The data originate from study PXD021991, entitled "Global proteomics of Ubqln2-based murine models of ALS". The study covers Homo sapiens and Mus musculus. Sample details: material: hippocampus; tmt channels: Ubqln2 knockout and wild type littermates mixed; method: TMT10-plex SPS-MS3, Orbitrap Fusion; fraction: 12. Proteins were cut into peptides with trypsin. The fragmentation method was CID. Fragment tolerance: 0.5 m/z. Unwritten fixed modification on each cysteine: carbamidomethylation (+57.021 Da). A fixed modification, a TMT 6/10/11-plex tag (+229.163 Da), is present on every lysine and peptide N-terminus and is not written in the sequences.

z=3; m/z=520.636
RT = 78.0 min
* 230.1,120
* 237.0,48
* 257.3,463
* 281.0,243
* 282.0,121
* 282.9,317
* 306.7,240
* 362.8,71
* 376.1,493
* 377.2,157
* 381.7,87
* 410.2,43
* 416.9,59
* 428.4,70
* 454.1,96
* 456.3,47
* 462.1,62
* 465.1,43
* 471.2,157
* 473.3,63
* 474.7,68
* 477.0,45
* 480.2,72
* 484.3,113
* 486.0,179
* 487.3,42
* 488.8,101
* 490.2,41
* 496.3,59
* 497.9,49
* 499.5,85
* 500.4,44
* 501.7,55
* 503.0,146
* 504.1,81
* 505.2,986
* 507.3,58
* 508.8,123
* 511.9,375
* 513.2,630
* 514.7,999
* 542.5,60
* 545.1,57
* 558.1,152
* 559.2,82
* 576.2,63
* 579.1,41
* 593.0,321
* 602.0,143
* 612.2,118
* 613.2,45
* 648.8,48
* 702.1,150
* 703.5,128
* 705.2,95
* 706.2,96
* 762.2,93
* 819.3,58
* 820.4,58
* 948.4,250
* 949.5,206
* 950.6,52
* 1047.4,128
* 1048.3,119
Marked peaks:
y1 376.1
y2 513.2
y2(2+) 257.3
y3 612.2
y3(2+) 306.7
y7(2+) 501.7
b5 705.2
b6 762.2
b6(2+) 381.7
b7 819.3
b7(2+) 410.2
b8 948.4
b8(2+) 474.7
b9 1047.4
b10(2+) 593.0
b4 or y8(2+) 558.1
parent-H2O(3+) 514.7
y1 iso1 377.2
y3 iso1 613.2
Best hit: GGTLFGGEVHK
Probability correct: 99%
PTMs: only the fixed ones | Monoisotopic mass: 1558.8873 Da | Share of listed intensity explained: 45% | Cleavages seen: 7 of 10 | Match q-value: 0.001 | Source protein: Lamina-associated polypeptide 2, isoforms alpha/zeta (Tmpo, Q61033) | Residues: 674-684 | Organism: Mus musculus